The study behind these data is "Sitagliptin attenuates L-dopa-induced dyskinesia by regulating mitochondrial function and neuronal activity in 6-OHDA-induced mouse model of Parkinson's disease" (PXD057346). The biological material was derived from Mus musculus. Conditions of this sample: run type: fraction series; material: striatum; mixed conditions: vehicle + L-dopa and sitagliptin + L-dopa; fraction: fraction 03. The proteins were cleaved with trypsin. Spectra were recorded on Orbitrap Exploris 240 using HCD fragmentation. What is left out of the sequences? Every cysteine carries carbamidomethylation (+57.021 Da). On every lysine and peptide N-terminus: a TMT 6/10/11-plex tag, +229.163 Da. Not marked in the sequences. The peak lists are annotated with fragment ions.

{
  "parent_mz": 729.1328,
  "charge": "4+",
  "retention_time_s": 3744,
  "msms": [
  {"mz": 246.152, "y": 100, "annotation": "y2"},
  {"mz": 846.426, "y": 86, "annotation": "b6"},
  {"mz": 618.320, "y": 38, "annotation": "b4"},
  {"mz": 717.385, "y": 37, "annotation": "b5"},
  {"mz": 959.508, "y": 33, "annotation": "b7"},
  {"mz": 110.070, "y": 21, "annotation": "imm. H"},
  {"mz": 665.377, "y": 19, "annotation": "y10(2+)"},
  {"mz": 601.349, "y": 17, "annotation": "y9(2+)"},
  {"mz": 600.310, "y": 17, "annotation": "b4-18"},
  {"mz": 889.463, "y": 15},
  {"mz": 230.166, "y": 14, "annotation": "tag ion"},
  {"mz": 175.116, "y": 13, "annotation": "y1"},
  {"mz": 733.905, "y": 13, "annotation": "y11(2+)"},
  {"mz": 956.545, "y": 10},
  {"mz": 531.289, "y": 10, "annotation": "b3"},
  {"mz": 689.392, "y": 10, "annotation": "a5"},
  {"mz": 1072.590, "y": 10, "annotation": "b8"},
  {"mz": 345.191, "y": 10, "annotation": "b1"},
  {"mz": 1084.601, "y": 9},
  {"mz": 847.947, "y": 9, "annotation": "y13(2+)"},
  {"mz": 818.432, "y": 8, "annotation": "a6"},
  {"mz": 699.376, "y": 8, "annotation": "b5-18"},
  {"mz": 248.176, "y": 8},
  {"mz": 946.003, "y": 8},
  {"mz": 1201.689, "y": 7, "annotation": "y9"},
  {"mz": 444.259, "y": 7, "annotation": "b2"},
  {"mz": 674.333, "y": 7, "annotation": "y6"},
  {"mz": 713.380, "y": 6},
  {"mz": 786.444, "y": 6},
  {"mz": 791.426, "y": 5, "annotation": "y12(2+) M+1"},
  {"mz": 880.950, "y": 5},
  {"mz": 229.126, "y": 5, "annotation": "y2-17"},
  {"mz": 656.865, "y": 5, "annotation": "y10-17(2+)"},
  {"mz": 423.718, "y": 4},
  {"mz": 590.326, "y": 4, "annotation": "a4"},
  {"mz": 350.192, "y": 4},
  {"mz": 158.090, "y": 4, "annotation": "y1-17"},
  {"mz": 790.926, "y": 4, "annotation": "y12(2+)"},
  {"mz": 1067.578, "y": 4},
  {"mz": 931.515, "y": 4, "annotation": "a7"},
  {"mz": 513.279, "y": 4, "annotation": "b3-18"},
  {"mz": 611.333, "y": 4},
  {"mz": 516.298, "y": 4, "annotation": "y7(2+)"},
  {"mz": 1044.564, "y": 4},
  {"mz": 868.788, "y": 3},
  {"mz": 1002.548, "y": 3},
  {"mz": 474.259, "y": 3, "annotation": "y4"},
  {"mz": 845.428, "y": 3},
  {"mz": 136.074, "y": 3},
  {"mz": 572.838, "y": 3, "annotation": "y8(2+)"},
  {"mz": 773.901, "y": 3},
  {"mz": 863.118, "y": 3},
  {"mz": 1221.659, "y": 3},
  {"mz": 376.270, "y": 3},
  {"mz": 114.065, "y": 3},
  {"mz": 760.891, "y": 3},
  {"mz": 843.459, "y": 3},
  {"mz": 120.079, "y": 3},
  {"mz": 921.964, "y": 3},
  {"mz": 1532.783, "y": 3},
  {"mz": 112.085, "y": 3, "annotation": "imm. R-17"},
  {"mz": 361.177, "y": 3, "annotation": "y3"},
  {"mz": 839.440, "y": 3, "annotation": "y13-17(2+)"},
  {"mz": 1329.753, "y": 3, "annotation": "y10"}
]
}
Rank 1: DVSSVELLM[+15.9949]NNHQGIKAEIDAR
Match confidence: 99%
Modified residues: oxidation on M9 | Bond coverage: 20 of 21 | From protein: Spectrin beta chain, non-erythrocytic 1 (Sptbn1, Q62261) | Species: Mus musculus | Observed mass: 2912.502 Da | Residues whose order the peaks leave open: A17-E18